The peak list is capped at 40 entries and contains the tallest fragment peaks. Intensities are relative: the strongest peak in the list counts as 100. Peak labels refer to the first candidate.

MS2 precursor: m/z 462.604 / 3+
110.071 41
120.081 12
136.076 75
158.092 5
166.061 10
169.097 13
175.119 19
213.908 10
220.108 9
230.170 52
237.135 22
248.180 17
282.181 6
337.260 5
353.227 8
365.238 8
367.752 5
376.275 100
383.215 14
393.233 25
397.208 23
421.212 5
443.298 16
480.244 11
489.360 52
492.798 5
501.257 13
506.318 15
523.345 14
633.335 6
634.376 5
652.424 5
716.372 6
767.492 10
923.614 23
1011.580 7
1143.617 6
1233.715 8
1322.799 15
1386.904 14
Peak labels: 376.275 y1+ | 489.360 y2+ | 652.424 y3+ | 237.135 b2+ | 633.335 b6+ | 716.372 b7-H2O+ | 169.097 int PA | 282.181 int PAL | 397.208 int PALD | 110.071 immonium H | 136.076 immonium Y | 230.170 tag ion
Plausible peptides:
1. VHPALDTYIK[TMT6plex] (confidence 0.99)
Formula: C62[13C]4H105N14[15N]O17; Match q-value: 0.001; Protein's organism: Homo sapiens; Residues whose order the peaks leave open: V1-H2, P3-D6

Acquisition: Sample: Homo sapiens. Biopsies lysed in 8 M urea, homogenized, reduced/alkylated, trypsin digested, TMT-11plex labelled and pooled; offline reverse-phase fractionation (discovery cohort); TiO2 phosphopeptide enrichment; Easy nLC 1200 nanoflow LC on Q Exactive HF-X, HCD; MaxQuant search. Recorded for this sample: material: esophageal biopsy; multiplexed: Barrett's esophagus, paired adjacent normal and non-Barrett's control biopsies. Proteins were digested with trypsin. What were the spectra measured on? Q Exactive HF-X. Fragment m/z values are singly charged equivalents where a charge could be assigned, and as recorded otherwise.